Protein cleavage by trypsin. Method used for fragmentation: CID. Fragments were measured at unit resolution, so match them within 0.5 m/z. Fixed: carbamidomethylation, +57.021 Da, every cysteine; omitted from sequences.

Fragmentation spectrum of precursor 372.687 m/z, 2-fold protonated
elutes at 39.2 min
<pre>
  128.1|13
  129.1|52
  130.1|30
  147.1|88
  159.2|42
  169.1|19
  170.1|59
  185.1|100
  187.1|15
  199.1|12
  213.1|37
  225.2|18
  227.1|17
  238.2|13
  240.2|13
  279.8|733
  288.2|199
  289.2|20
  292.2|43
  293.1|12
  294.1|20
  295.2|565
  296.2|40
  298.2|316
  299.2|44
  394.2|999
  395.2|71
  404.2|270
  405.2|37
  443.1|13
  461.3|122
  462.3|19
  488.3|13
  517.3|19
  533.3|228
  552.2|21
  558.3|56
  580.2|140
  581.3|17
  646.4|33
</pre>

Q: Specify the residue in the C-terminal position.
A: Lysine [K].

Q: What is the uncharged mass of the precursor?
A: 743.359 Da = 2 × (m/z − 1.00728).

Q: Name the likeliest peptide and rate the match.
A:
- EGPGAWK, probability 95%

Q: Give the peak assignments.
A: y1-H2O = 129.1 | y1 = 147.1 | y5 2+ = 279.8 | b5-H2O = 394.2 | b5-H2O iso1 = 395.2 | y3 = 404.2 | y3 iso1 = 405.2 | y4 = 461.3 | y4 iso1 = 462.3 | y5 = 558.3 | b6-H2O = 580.2 | b6-H2O iso1 = 581.3

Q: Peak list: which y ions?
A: y1, y3, y4 and y5.

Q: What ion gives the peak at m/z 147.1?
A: m/z 147.1 is due to y1, that is, the last residue (K), charge 1+.

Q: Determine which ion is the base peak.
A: You are looking at b5-H2O at m/z 394.2, which corresponds to the first 5 residues (EGPGA), charge 1+ after loss of water.

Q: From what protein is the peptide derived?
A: Tail-specific protease (B9G79_13740, A0A1Z3NAS6, Bdellovibrio bacteriovorus), residues 560 to 566.